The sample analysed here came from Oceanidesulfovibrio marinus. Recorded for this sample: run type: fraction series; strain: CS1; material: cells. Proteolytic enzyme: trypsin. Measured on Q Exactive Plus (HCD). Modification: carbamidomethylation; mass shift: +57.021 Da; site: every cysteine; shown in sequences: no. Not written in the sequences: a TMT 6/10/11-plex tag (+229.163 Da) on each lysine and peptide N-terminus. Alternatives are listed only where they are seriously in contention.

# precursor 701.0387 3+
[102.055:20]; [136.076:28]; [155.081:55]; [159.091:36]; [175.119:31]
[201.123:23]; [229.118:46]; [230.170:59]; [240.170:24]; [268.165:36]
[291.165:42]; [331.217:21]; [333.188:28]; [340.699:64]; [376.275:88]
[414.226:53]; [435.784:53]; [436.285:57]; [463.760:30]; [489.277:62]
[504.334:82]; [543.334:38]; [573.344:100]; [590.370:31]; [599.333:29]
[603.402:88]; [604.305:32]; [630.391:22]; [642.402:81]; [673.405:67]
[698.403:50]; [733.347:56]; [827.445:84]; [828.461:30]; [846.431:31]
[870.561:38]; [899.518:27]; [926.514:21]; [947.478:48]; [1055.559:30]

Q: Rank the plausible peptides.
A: GNPTVEVEVTLEN(deam)GVTGR
ID confidence: very strong, 99%

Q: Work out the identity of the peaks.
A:
- 102.055: immonium E
- 175.119: y1
- 230.170: cleaved tag
- 333.188: y3
- 489.277: y5
- 599.333: b4
- 604.305: y6
- 698.403: b5
- 733.347: y7
- 827.445: b6
- 846.431: y8
- 926.514: b7
- 947.478: y9
- 1055.559: b8

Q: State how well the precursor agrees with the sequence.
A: Referenced to the computed m/z of 701.0373, the error is +2.0 ppm.

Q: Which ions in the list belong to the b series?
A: b4, b5, b6, b7 and b8.